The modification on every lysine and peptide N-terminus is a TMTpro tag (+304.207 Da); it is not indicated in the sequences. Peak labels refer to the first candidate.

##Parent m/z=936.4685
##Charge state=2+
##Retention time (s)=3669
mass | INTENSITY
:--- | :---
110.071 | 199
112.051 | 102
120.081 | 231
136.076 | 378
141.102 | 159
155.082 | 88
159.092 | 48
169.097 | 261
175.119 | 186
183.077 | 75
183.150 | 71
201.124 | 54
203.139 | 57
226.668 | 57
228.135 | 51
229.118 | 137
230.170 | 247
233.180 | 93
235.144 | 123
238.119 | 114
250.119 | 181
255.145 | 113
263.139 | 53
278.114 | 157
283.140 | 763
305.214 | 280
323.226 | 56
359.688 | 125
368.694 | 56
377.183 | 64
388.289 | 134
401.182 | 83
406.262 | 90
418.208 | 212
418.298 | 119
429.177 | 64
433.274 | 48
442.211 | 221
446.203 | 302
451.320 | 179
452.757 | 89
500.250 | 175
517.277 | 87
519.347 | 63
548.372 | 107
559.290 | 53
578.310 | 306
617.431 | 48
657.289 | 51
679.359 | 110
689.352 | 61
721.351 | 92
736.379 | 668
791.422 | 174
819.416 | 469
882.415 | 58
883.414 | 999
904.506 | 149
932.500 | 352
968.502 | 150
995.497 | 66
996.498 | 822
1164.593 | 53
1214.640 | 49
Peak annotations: 203.139 y2, 406.262 b1, 578.310 b3, 679.359 b4, 736.379 b5, 883.414 b6, 996.498 b7, 1164.593 b9, 819.416 b6-64, 932.500 b7-64, 1214.640 b10-64, 968.502 a7, 283.140 internal-PAN, 377.183 internal-NYV, 446.203 internal-PANY, 136.076 imm. Y, 305.214 cleaved tag
Peptide candidates:
1. TGDTGM(ox)LPANYVEAI - 0.99
PTMs: oxidation on M6; Precursor error: -4.4 ppm; Share of listed intensity explained: 52%; Species: Homo sapiens; Measured neutral mass: 1870.922 Da; Residues the ladder does not order: G2-D3, P8-A9, N10-E13, A14-I15

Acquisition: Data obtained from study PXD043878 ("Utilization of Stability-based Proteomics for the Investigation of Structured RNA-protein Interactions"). Sampled organism(s): Homo sapiens. Recorded for this sample: strain: LNCaP; material: nuclear lysate. For digestion, trypsin was used. The fragmentation method was HCD, and the measurements were made on Orbitrap Exploris 480.